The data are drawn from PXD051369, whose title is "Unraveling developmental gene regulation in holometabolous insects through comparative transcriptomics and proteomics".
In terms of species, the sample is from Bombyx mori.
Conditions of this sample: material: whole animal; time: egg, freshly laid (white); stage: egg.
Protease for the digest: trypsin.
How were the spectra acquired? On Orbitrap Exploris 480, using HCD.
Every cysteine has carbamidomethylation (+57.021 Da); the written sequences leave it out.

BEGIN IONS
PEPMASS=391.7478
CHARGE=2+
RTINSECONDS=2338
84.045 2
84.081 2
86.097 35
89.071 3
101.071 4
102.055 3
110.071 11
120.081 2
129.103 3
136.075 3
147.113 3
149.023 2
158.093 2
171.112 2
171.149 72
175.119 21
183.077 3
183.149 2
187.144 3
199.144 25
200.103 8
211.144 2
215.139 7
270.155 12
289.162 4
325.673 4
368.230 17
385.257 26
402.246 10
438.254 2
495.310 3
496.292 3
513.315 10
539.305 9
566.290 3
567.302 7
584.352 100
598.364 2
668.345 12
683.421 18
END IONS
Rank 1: VVAQPLR
Assignment confidence: 0.99
Other candidates: none found
Modified residues: none
Share of listed intensity explained: 76%
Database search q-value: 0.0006
Organism: Bombyx mori
Order not fixed by the main ion series: P5-L6
Ions assigned:
175.119	y1
385.257	y3
513.315	y4
584.352	y5
683.421	y6
199.144	b2
158.093	y1-17
368.230	y3-17
496.292	y4-17
171.149	a2
171.112	VA internal
183.149	PL-28 internal
200.103	AQ internal
211.144	PL internal
84.045	imm Q-17
86.097	imm L/I
101.071	imm Q